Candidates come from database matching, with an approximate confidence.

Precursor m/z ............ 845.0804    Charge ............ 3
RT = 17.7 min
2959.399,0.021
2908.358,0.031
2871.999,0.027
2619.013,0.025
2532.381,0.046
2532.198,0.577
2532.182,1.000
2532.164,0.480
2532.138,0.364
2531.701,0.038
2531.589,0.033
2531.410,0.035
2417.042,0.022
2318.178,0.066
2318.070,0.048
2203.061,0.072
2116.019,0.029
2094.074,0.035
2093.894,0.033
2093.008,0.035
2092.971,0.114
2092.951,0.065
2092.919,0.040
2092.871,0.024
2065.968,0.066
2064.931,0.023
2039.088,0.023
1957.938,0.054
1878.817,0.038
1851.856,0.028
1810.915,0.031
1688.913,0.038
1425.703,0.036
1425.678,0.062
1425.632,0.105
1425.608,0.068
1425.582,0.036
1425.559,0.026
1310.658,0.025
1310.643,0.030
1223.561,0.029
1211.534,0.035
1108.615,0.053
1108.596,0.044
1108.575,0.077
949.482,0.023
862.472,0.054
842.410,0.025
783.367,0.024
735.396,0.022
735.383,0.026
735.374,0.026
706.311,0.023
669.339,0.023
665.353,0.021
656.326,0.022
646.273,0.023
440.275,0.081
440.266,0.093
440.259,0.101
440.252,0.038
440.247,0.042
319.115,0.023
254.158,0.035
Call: VDDTQFVRFDSDAASPRGEPRAP [90%]
Modified residues: none; Elemental formula: C108H165N33O38; Monoisotopic mass: 2532.1993 Da; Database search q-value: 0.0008; Protein: HLA class I histocompatibility antigen, C alpha chain (HLA-C, P10321); Protein positions: 52-74; Precursor neutral mass: 2532.219 Da; Order not fixed by the main ion series: V1-D3, T4-F6, V7-F9, A13-S15, P16-E19, P20-P23
What each peak is: y8 2+ at 440.247, y4 at 440.259, b6 at 706.311, y20 3+ at 735.374, y8-NH3 at 862.472, y9-NH3 at 949.482, b9 at 1108.575, y11 at 1108.596, b10 at 1223.561, b11 at 1310.643, y13 at 1310.658, b12 at 1425.632, y14 at 1425.678, y17-NH3 at 1810.915, y18-NH3 at 1957.938, a19 at 2065.968, b19 at 2093.894, y22-NH3 at 2417.042

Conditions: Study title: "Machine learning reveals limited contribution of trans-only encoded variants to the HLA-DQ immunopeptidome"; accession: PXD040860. Sample source (organism): Homo sapiens. Recorded for this sample: run type: fraction series; strain: IHW09031; material: HLA-homozygous B lymphoblastoid cells; medium: RPMI with 15% fetal bovine serum and sodium pyruvate; extract: HLA-DQ-bound peptides (SPVL3 antibody affinity eluate); fraction: RP-HPLC fraction 21. Protease digestion: not performed. The spectra were recorded on TripleTOF 5600.